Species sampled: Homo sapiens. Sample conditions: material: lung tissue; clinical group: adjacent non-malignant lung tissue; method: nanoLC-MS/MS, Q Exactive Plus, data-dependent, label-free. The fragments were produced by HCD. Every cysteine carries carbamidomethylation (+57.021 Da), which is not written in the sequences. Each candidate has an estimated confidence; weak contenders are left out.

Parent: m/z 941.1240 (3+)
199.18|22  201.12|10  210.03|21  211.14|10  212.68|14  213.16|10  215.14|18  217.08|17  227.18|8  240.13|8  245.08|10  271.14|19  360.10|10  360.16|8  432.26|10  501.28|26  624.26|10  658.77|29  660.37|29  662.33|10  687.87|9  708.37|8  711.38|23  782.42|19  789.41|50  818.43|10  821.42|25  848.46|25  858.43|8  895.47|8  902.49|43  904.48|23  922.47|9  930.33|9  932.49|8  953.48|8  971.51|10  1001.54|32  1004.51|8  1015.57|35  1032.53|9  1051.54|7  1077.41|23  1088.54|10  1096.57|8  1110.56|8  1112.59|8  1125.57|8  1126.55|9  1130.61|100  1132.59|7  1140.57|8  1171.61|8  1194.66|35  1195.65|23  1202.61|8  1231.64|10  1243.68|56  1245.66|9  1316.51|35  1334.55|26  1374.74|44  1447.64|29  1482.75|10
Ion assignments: y3 +KER = 432.26, y5 +VE = 660.37, y6 +E = 789.41, y7 +I = 902.49, y8 +L = 1015.57, y9 +D = 1130.61, y10 +I = 1243.68, y11 +M = 1374.74, y11^2 = 687.87, y19^2 = 1125.57, y21^2 +PD = 1231.64, y21^3 = 821.42, b2 +DE = 245.08, b3 +D = 360.10, b8 = 930.33, b9 +F = 1077.41, b11^2 +LG = 624.26, b12 +S = 1334.55, b13 +L = 1447.64, y9-H2O = 1112.59, b12-H2O = 1316.51, b12-H2O^2 = 658.77, a2 = 217.08, internal LI-CO = 199.18, internal SL = 201.12, internal LI = 227.18
Peptide call: DEDPDKDDFLGSLMIDLIEVEKER (prob. 99%)
Formula: C121H193N29O46S | Calculated mass: 2820.3375 Da | Mass error: +4.5 ppm | Bond coverage: 15 of 23 | Neutral mass: 2820.350 Da